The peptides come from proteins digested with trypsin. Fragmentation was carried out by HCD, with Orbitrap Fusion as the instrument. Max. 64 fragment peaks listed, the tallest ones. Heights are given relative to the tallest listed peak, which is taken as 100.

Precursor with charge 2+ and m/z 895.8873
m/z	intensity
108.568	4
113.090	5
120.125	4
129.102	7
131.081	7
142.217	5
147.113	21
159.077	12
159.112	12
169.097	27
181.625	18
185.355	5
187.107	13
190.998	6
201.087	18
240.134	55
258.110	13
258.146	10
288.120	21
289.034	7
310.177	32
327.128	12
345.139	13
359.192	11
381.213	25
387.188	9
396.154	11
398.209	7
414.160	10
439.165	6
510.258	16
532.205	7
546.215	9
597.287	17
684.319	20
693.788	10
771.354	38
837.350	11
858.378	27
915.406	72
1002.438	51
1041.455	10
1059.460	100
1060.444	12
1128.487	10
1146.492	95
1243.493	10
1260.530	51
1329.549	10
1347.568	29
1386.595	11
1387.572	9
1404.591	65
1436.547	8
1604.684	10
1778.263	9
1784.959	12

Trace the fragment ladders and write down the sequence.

Precursor: m/z 895.8873; charge: 2+; neutral mass: 1789.760 Da.

The y series is read from the C-terminus and starts from water plus a proton (19.018):
y1 147.113: +128.095 = K
y2 310.177: +163.064 = Y
y3 381.213: +71.036 = A
y4 510.258: +129.045 = E
y5 597.287: +87.029 = S
y6 684.319: +87.032 = S
y7 771.354: +87.035 = S
y8 858.378: +87.024 = S
y9 915.406: +57.028 = G
y10 1002.438: +87.032 = S
y11 1059.460: +57.022 = G
y12 1146.492: +87.032 = S
y13 1260.530: +114.038 = N
y14 1347.568: +87.038 = S
y15 1404.591: +57.023 = G
y17 1604.684: +200.093 = a gap consistent with A + E
From the last y ion to the intact peptide (MH+): 186.08 = a gap consistent with W, or A + D, or E + G, or S + V

b series, N-terminal residue first, counted from a proton (1.007):
b2 187.107: +186.100 = a gap consistent with S + V
b3 258.146: +71.039 = A
b4 387.188: +129.042 = E

Combined: <186.100>AEGSNSGSGSSSSEAYK. These steps give only the mass of each gap.

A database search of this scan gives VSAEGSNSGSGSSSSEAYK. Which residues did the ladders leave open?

VS accounts for the 186.100 gap (calc. 186.100).
The whole peptide comes to 1789.760 Da, against 1789.760 measured.

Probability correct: 99%
Peak annotations:
y1: 147.113
y2: 310.177
y3: 381.213
y4: 510.258
y5: 597.287
y6: 684.319
y7: 771.354
y8: 858.378
y9: 915.406
y10: 1002.438
y11: 1059.460
y12: 1146.492
y13: 1260.530
y14: 1347.568
y15: 1404.591
y17: 1604.684
b2: 187.107
b3: 258.146
b4: 387.188
y1-H2O: 129.102
y11-H2O: 1041.455
y12-H2O: 1128.487
y14-H2O: 1329.549
y15-NH3: 1387.572
y15-H2O(2+): 693.788
y18-H2O(2+): 837.350
b2-H2O: 169.097
b3-H2O: 240.134
a2: 159.112
a4: 359.192
internal SA-CO: 131.081
internal SA: 159.077
internal AE: 201.087
internal AEG: 258.110
internal SAE: 288.120
internal SAEG: 345.139